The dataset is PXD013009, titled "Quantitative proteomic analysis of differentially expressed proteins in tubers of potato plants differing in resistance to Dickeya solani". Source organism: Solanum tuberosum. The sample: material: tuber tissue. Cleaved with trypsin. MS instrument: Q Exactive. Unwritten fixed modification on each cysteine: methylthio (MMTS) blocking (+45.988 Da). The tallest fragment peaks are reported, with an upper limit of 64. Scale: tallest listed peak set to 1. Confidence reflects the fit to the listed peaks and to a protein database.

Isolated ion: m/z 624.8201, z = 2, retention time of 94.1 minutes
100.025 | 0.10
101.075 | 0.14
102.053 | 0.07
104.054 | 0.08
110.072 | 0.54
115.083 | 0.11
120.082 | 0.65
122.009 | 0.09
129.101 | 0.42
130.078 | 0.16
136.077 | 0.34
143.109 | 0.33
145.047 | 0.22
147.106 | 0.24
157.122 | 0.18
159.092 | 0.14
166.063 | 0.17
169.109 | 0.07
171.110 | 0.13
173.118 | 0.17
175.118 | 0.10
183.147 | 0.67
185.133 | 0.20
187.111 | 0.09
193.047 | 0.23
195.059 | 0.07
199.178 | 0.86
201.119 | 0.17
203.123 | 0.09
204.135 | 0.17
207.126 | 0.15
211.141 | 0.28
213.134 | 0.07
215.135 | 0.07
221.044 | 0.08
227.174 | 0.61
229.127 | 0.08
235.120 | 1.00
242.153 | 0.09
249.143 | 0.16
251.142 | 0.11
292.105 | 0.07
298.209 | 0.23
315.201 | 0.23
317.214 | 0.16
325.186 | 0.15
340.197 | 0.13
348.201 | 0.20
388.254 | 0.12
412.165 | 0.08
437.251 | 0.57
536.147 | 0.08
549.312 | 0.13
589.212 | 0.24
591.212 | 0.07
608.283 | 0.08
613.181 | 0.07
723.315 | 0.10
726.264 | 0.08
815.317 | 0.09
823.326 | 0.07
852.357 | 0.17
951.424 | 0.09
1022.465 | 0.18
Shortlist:
- LLAVEDCAALGK	firm, 99%
Chemical formula: C53H93N13O17S2
Calculated mass: 1247.6254 Da
Explained intensity: 26%
Bond coverage: 8 of 11
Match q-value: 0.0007
Order not shown by the fragments: C7-A8, G11-K12
Peak assignments:
ion	m/z
imm E	102.053
y1-18	129.101
y2-17	187.111
a2	199.178
y2	204.135
b2	227.174
b3	298.209
y3	317.214
y4	388.254
y6	608.283
y7	723.315
y8	852.357
y9	951.424
y10	1022.465